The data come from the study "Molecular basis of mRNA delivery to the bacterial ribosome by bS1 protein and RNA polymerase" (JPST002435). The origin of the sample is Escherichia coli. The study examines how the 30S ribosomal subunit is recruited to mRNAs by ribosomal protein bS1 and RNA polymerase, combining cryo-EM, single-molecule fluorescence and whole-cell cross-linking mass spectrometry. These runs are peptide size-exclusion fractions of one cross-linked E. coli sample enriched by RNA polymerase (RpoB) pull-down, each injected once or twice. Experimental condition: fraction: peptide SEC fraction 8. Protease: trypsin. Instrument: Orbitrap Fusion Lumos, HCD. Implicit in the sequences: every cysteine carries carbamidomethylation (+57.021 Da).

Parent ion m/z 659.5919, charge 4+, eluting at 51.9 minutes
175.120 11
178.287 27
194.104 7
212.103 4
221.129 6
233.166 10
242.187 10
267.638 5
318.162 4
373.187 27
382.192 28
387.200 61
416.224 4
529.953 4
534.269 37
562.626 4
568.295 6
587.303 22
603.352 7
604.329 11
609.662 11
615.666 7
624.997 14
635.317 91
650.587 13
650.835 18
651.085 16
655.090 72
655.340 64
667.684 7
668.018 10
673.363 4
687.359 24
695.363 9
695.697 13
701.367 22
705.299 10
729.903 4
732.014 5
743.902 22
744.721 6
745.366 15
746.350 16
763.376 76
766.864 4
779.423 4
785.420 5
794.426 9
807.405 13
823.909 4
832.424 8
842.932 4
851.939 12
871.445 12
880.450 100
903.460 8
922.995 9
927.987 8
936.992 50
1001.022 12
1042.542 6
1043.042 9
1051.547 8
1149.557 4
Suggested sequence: FIDKVNDAKENVLTDGIQTFPDR
Confidence in the match: 99%
Next best: none
Modified residues: none | Theoretical neutral mass: 2634.3289 Da | Mass error: +3.6 ppm | Backbone bonds with an ion: 13 of 22 | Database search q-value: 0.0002 | Species: Escherichia coli | Order taken from the database: F1-V5, N6-D7, K9-V12, P21-D22
Fragment annotation: {"175.120": "y1", "387.200": "y3", "194.104": "y3++", "534.269": "y4", "267.638": "y4++", "635.317": "y5", "318.162": "y5++", "763.376": "y6", "382.192": "y6++", "1149.557": "y10", "603.352": "b5", "832.424": "b7", "903.460": "b8", "687.359": "b12++", "743.902": "b13++", "794.426": "b14++", "529.953": "b14+++", "851.939": "b15++", "568.295": "b15+++", "880.450": "b16++", "587.303": "b16+++", "936.992": "b17++", "624.997": "b17+++", "1001.022": "b18++", "667.684": "b18+++", "1051.547": "b19++", "701.367": "b19+++", "745.366": "y6-H2O", "746.350": "y6-NH3", "373.187": "y6-H2O++", "785.420": "b14-H2O++", "842.932": "b15-H2O++", "871.445": "b16-H2O++", "927.987": "b17-H2O++", "1042.542": "b19-H2O++", "1043.042": "b19-NH3++", "233.166": "a2", "655.090": "prec-H2O++++", "655.340": "prec-NH3++++", "668.018": "b18+++ M+1"}